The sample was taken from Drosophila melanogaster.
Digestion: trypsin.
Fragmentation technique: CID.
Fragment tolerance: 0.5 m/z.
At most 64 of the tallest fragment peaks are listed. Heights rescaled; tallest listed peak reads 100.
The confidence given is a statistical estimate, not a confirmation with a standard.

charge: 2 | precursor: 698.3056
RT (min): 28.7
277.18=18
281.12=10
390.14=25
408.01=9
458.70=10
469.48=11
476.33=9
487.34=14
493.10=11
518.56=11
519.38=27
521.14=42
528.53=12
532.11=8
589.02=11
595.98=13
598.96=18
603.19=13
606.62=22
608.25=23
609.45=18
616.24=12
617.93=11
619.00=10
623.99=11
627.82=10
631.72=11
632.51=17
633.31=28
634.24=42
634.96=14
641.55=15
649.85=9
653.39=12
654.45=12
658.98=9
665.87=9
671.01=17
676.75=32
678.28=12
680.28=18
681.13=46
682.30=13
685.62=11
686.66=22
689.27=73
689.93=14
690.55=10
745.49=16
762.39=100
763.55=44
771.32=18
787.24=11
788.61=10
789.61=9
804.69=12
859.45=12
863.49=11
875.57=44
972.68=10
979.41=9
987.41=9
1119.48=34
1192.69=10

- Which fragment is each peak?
  390.14 -> y3 | 519.38 -> y4 | 633.31 -> y5 | 762.39 -> y6 | 875.57 -> y7 | 1119.48 -> y9 | 277.18 -> b2 | 521.14 -> b4 | 634.24 -> b5 | 859.45 -> b7-H2O | 689.27 -> precursor-H2O^2 | 763.55 -> y6 M+1

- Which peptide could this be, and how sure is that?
  - FEDEIENESQR 99%

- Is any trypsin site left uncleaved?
  Zero.